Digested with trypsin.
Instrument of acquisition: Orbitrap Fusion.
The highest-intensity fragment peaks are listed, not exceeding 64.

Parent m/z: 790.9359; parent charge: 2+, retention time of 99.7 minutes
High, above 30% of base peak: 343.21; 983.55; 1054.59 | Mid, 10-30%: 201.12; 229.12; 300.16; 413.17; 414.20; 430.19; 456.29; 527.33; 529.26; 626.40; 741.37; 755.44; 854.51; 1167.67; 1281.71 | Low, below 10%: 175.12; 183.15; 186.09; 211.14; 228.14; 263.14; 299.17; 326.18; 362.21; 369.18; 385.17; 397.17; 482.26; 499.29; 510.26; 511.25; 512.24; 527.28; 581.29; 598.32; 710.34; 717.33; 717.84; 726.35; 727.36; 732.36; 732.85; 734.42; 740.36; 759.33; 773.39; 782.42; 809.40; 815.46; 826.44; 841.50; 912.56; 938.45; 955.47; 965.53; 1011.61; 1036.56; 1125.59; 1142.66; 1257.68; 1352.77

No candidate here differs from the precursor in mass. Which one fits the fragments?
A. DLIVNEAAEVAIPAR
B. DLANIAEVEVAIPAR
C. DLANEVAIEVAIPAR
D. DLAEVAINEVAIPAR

Candidate B, DLANIAEVEVAIPAR. The matched b and y ions number 11 for A, 21 for B, 15 for C and 13 for D.

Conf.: very strong, 99%
Explained peaks:
m/z 175.12: y1
m/z 183.15: internal IP-28
m/z 186.09: internal AN
m/z 201.12: a2
m/z 211.14: internal IP
m/z 228.14: internal NI
m/z 229.12: b2
m/z 299.17: internal LAN
m/z 300.16: b3
m/z 326.18: y3-17
m/z 343.21: y3
m/z 397.17: b4-17
m/z 414.20: b4
m/z 456.29: y4
m/z 499.29: a5
m/z 510.26: b5-17
m/z 527.28: b5
m/z 527.33: y5
m/z 581.29: b6-17
m/z 598.32: b6
m/z 626.40: y6
m/z 710.34: b7-17
m/z 727.36: b7
m/z 755.44: y7
m/z 782.42: parent-17^2
m/z 809.40: b8-17
m/z 826.44: b8
m/z 854.51: y8
m/z 938.45: b9-17
m/z 955.47: b9
m/z 965.53: y9-18
m/z 983.55: y9
m/z 1036.56: y10-18
m/z 1054.59: y10
m/z 1125.59: b11
m/z 1167.67: y11
m/z 1281.71: y12
m/z 1352.77: y13